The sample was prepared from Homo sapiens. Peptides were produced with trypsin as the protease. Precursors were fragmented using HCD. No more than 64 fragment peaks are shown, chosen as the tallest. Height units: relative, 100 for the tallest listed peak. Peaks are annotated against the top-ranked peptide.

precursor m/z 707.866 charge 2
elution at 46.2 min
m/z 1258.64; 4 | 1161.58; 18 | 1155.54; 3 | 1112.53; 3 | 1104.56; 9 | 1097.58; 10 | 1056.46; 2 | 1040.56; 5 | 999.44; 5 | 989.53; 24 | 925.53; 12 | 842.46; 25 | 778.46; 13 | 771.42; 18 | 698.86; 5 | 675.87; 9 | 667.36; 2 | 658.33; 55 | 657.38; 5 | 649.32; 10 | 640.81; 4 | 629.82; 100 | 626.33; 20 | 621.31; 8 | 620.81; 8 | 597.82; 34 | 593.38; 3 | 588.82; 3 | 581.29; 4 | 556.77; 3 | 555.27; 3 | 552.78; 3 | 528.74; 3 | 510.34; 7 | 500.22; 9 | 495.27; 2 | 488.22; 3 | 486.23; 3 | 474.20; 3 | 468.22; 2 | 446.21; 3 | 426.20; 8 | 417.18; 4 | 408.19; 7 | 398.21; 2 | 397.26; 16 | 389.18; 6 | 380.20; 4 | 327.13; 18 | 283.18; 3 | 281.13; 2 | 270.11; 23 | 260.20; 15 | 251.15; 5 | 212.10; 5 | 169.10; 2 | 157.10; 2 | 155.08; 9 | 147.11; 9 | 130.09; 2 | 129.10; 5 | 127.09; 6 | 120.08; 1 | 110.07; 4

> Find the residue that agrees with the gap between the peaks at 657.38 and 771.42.
Peak-to-peak difference 114.04; matches asparagine (N), residue mass 114.04.

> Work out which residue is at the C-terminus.
Lysine, symbol K.

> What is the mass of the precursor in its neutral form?
The m/z less the proton mass (1.00728), all multiplied by 2, is 1413.717 Da.

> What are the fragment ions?
147.11 -> y1 +K, 260.20 -> y2 +L, 397.26 -> y3 +H, 510.34 -> y4 +L, 657.38 -> y5 +M[Oxidation], 771.42 -> y6 +N, 842.46 -> y7 +A, 989.53 -> y8 +F, 495.27 -> y8++, 1104.56 -> y9 +D, 552.78 -> y9++, 1161.58 -> y10 +G, 581.29 -> y10++, 1258.64 -> y11 +P, 629.82 -> y11++, 658.33 -> y12++ +G, 157.10 -> b2 +VG, 426.20 -> b5 +PGD, 1155.54 -> b11, 130.09 -> y1-NH3, 593.38 -> y5-CH4SO, 778.46 -> y7-CH4SO, 925.53 -> y8-CH4SO, 1040.56 -> y9-CH4SO, 1097.58 -> y10-CH4SO, 597.82 -> y11-CH4SO++, 620.81 -> y11-H2O++, 621.31 -> y11-NH3++, 626.33 -> y12-CH4SO++, 649.32 -> y12-H2O++, 408.19 -> b5-H2O, 129.10 -> a2, 398.21 -> a5, 675.87 -> precursor-CH4SO++, 698.86 -> precursor-H2O++, 127.09 -> internal GP-CO, 155.08 -> internal GP, 212.10 -> internal GPG, 251.15 -> internal LH, 270.11 -> internal PGD, 327.13 -> internal GPGD, 417.18 -> internal PGDF, 446.21 -> internal ANM[Oxidation]L, 488.22 -> internal PGDFA, 110.07 -> immonium H, 120.08 -> immonium F

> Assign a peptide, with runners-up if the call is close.
VGPGDFANM[Oxidation]LHLK
Confidence: confident, 99%